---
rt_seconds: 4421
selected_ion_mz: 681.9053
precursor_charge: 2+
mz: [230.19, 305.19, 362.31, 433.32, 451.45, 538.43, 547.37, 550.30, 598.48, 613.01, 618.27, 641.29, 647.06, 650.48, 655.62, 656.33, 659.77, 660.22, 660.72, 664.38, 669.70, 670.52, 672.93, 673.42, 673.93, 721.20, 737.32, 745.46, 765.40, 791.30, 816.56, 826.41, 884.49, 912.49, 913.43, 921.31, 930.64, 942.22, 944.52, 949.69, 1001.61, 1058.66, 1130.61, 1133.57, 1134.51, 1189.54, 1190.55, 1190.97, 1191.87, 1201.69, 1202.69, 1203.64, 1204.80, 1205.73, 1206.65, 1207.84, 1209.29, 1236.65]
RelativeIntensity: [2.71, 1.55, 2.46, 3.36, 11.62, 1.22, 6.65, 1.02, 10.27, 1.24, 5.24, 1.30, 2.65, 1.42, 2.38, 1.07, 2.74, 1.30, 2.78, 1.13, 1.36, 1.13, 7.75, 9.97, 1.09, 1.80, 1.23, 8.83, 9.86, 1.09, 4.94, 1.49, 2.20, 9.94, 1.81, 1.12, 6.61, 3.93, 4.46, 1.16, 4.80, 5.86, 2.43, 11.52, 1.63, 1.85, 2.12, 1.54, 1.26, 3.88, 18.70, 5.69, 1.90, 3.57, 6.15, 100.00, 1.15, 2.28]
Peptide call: [+304.2071]-GANAFFK[+304.2071]
Posterior probability: 99%
Modified residues: a TMTpro tag on the N-terminus and a TMTpro tag on K7; Molecular formula: C52[13C]14H101N11[15N]4O15; Theoretical neutral mass: 1361.7953 Da; Bond coverage: 6 of 6; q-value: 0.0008; Protein match: ADP/ATP translocase 1 (Slc25a4, P48962); Protein positions: 266-272; Protein's organism: Mus musculus; Observed mass: 1361.796 Da; Termini: one end was not made by the enzyme; Stretches of unproven order: none
Peak annotations: b1 = 362.31, y1 = 451.45, b3 = 547.37, y2 = 598.48, b4 = 618.27, precursor-H2O^2 = 672.93, y3 = 745.46, b5 = 765.40, y4 = 816.56, a6 = 884.49, b6 = 912.49, b6 isotope = 913.43, y5 = 930.64, y6 = 1001.61

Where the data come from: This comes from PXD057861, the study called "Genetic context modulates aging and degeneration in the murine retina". This one is from Mus musculus. Sample details: material: retina; mixed conditions: nine mouse strains at 4, 12 and 18 months, both sexes, plus pooled carrier channel. Proteolysis: trypsin. Peptides were fragmented with CID and the spectra were recorded on Orbitrap Eclipse. Expect fragment mass errors of up to 0.5 m/z.